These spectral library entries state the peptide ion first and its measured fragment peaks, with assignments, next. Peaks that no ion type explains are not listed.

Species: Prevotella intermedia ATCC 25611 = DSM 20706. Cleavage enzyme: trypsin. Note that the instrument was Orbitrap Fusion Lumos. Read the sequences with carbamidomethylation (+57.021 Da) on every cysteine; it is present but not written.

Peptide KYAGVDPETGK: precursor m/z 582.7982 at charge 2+
(84.080,283) imm(K-NH3)
(101.107,47) a1
(102.054,27) imm(E)
(129.102,1000) y1-H2O
(130.086,97) y1-NH3
(136.075,174) imm(Y)
(147.113,165) y1
(157.097,35) GV internal
(186.123,68) y2-H2O
(204.134,114) y2
(227.103,43) PE internal
(274.155,51) b2-H2O
(275.139,48) b2-NH3
(292.166,118) b2
(305.182,258) y3
(328.149,37) PET internal
(343.160,50) AGVD internal
(363.202,60) b3
(385.174,40) PETG internal
(513.268,92) y5-H2O
(519.294,44) b5
(531.278,811) y5
(574.283,71) precursor-NH3²⁺
(574.788,74) precursor-NH3²⁺ 13C
(634.319,254) b6
(646.307,110) y6
(802.395,235) y8
(873.432,468) y9
(1018.484,60) b10
(1036.495,263) y10
Estimated confidence: 0.99

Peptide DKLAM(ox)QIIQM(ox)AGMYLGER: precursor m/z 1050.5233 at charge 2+
(136.075,88) imm(Y)
(175.118,219) y1
(226.118,225) b2-H2O
(244.128,229) b2
(276.100,110) M(ox)AG internal
(313.223,48) KLA internal
(329.218,59) a3
(332.162,48) LAM(ox) internal
(339.202,298) b3-H2O
(347.137,104) AM(ox)Q internal
(357.212,269) b3
(361.182,305) y3
(389.184,58) M(ox)QI internal
(400.254,61) a4
(428.249,195) b4
(460.221,188) LAM(ox)Q internal
(474.266,197) y4
(511.287,377) b5-CH4SO
(575.284,80) b5
(637.330,207) y5
(639.344,97) b6-CH4SO
(685.331,50) b6-H2O
(686.319,55) b6-NH3
(703.344,126) b6
(752.429,151) b7-CH4SO
(768.367,99) y6
(788.432,98) a7
(798.414,83) b7-H2O
(816.427,198) b7
(825.392,388) y7
(865.513,113) b8-CH4SO
(896.428,416) y8
(929.511,115) b8
(979.465,435) y9-CH4SO
(1018.516,602) precursor-CH4SO²⁺
(1040.540,60) b9-NH3
(1042.011,52) precursor-NH3²⁺
(1043.464,226) y9
(1057.571,57) b9
(1107.524,768) y10-CH4SO
(1154.498,78) y10-NH3
(1171.522,377) y10
(1220.608,1000) y11-CH4SO
(1284.606,534) y11
(1333.692,524) y12-CH4SO
(1397.690,197) y12
(1461.750,382) y13-CH4SO
(1508.721,53) y13-NH3
(1525.749,164) y13
(1608.785,187) y14-CH4SO
(1672.786,65) y14
(1679.821,183) y15-CH4SO
(1743.826,54) y15
Estimated confidence: 0.90

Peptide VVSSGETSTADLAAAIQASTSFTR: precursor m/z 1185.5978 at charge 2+
(120.081,81) imm(F)
(171.149,165) a2
(175.119,398) y1
(199.144,158) b2
(268.166,80) b3-H2O
(270.109,77) GET-H2O internal
(274.104,78) SGE internal
(276.167,82) y2
(288.119,79) GET internal
(327.203,77) LAAA internal
(361.136,138) SSGE internal
(375.152,75) SGET internal
(423.236,110) y3
(510.268,122) y4
(541.261,75) b6-H2O
(611.316,135) y5
(642.314,85) b7-H2O
(698.347,341) y6
(769.386,376) y7
(880.421,101) y8-NH3
(897.444,755) y8
(1010.529,643) y9
(1081.566,718) y10
(1152.602,1000) y11
(1223.640,890) y12
(1336.724,455) y13
(1451.752,601) y14
(1505.760,77) y15-NH3
(1522.785,484) y15
(1623.836,364) y16
(1710.868,416) y17
(1811.917,211) y18
Estimated confidence: 0.99